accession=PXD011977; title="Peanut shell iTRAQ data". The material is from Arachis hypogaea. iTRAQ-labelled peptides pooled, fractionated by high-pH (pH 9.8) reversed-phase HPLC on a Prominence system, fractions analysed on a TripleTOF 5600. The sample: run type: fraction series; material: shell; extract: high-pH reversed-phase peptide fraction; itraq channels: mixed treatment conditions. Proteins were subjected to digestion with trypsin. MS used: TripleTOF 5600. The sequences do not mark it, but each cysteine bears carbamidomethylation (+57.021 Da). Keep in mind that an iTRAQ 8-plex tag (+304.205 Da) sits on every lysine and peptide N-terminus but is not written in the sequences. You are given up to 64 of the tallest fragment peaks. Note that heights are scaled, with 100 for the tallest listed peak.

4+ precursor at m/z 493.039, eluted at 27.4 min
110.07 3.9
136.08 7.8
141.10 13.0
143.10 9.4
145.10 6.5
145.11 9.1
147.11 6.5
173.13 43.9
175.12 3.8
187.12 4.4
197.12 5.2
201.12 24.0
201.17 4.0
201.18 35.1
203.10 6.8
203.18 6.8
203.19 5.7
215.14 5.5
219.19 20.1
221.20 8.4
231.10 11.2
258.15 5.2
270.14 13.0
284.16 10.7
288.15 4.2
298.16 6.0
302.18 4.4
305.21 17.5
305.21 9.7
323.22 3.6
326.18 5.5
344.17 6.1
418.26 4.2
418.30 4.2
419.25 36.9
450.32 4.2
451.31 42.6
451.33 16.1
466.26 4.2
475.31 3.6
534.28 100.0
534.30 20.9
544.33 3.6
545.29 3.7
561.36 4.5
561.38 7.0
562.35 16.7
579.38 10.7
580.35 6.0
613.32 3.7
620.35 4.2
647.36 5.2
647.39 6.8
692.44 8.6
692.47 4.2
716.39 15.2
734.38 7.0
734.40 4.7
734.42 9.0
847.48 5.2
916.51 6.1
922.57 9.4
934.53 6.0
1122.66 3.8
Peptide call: NDISLSITELQK 0.99
PTMs: only the fixed ones
Monoisotopic mass: 1968.1353 Da
Bond coverage: 10 of 11
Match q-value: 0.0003
Protein: ATP synthase subunit gamma (Ahy_B10g105266, A0A444X7K4)
Protein positions: 159-170
Species: Arachis hypogaea
Matched peaks: y(1) 451.31, y(2) 579.38, y(3) 692.47, y(5) 922.57, y(7) 1122.66, b(1) 419.25, b(2) 534.28, b(3) 647.36, b(4) 734.40, b(5) 847.48, b(6) 934.53, y(2)-NH3 562.35, b(4)-H2O 716.39, b(6)-H2O 916.51, int. SLS-H2O 270.14, int. SLS 288.15, intact tag 305.21